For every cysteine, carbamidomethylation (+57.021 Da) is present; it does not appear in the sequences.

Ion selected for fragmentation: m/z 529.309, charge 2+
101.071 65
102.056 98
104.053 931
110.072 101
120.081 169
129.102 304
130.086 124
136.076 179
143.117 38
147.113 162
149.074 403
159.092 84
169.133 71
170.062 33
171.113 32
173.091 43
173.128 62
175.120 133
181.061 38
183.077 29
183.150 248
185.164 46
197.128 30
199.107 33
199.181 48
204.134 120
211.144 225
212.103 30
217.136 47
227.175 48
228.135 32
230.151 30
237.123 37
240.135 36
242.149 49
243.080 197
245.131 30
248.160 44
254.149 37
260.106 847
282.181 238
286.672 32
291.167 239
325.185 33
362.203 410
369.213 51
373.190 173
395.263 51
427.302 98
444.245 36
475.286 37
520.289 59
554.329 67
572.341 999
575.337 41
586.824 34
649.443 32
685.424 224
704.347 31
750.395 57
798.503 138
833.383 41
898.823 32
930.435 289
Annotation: y1 147.11; y2 204.13; y3 291.17; y4 362.20; y5 475.29; y6 572.34; y6^2+ 286.67; y7 685.42; y8 798.50; b2 260.11; b3 373.19; y1-H2O 129.10; y1-NH3 130.09; y6-H2O 554.33; b2-NH3 243.08; internal-IP-CO 183.15; internal-II-CO 199.18; internal-IP 211.14; internal-II 227.18; internal-QI 242.15; internal-PIA 282.18; internal-PIAS 369.21; internal-IPIA 395.26; immonium Q 101.07; immonium M 104.05
Assignment: MQIIPIASGK
Reliability: 0.99
Formula: C47H84N12O13S | Cleavages seen: 8 of 9 | Measured neutral mass: 1056.603 Da | Residues the ladder does not order: M1-Q2

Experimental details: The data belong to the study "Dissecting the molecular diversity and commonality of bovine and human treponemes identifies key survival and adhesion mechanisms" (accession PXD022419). Sample details: organism: Treponema pedis; material: cell pellet. Protease used: trypsin. Tandem mass spectra were obtained on Q Exactive.